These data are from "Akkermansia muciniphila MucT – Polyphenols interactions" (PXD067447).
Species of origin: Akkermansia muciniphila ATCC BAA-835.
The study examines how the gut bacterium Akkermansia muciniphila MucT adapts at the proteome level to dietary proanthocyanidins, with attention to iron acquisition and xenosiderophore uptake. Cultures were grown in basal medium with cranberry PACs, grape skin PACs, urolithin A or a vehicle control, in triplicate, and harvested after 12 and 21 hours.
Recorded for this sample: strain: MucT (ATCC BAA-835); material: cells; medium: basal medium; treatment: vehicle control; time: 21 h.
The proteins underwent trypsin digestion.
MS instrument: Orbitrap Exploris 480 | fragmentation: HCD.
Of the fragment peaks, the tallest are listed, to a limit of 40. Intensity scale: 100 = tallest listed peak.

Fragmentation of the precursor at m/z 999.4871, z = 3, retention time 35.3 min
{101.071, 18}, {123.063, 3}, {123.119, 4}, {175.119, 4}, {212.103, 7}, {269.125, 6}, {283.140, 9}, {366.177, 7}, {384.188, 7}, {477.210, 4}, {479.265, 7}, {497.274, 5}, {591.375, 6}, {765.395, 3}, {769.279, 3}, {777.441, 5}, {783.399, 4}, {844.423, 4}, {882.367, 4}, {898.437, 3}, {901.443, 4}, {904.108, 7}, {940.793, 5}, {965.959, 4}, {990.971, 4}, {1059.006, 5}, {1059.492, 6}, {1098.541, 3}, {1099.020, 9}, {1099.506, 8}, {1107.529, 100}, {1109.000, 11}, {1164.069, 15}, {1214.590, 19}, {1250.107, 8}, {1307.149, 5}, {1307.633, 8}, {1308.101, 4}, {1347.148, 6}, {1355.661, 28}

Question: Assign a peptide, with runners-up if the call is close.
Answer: ASQPNATLPGEENPEFHVWDADRIFR (99%)

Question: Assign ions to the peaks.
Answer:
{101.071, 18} [imm(Q)], {123.063, 3} [?], {123.119, 4} [?], {175.119, 4} [y1], {212.103, 7} [int PN], {269.125, 6} [b3-H2O], {283.140, 9} [int PNA], {366.177, 7} [b4-H2O], {384.188, 7} [b4], {477.210, 4} [?], {479.265, 7} [?], {497.274, 5} [int PNATL], {591.375, 6} [y4], {765.395, 3} [b8-H2O], {769.279, 3} [?], {777.441, 5} [y6], {783.399, 4} [b8], {844.423, 4} [y13++], {882.367, 4} [?], {898.437, 3} [?], {901.443, 4} [y14++], {904.108, 7} [y23+++], {940.793, 5} [?], {965.959, 4} [y15++], {990.971, 4} [?], {1059.006, 5} [y17++], {1059.492, 6} [?], {1098.541, 3} [?], {1099.020, 9} [y18-NH3++], {1099.506, 8} [?], {1107.529, 100} [y18++], {1109.000, 11} [?], {1164.069, 15} [y19++], {1214.590, 19} [y20++], {1250.107, 8} [y21++], {1307.149, 5} [y22++], {1307.633, 8} [?], {1308.101, 4} [?], {1347.148, 6} [y23-NH3++], {1355.661, 28} [y23++]